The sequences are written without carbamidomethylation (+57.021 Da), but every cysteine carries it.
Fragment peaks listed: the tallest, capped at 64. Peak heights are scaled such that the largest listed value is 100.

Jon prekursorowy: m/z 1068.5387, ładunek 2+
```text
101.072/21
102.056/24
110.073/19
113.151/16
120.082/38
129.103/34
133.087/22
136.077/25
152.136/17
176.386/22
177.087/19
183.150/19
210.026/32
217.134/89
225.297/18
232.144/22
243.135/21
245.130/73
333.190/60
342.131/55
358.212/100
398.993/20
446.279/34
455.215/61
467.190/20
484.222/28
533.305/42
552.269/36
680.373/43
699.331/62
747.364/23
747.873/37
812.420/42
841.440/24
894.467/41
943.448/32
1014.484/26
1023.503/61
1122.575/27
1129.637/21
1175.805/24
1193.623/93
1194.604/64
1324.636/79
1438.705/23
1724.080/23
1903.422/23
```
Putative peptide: (-17.03)-QTELPFLMAVEDVFSITGR
Estimated confidence: 99%
Mods: cyclisation to pyroglutamate on the N-terminus; Calculated monoisotopic mass: 2135.0609 Da; Error: +0.9 ppm; Backbone bonds with an ion: 14 of 18; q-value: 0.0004; Precursor neutral mass: 2135.063 Da
Identified fragments: 232.14: y2; 333.19: y3; 446.28: y4; 533.31: y5; 680.37: y6; 894.47: y8; 1023.50: y9; 1122.58: y10; 1193.62: y11; 1324.64: y12; 841.44: y15^2; 342.13: b3; 455.22: b4; 552.27: b5; 699.33: b6; 812.42: b7; 943.45: b8; 1014.48: b9; 1438.71: b13-H2O; 217.13: PF-CO internal; 243.14: EL internal; 245.13: PF internal; 358.21: LPF internal; 101.07: imm(Q); 102.06: imm(E); 120.08: imm(F)

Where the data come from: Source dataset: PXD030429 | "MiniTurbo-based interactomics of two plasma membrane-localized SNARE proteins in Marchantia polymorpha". The sample comes from Marchantia polymorpha. The peptides come from proteins digested with trypsin. Spectra from Q Exactive, fragmentation method HCD.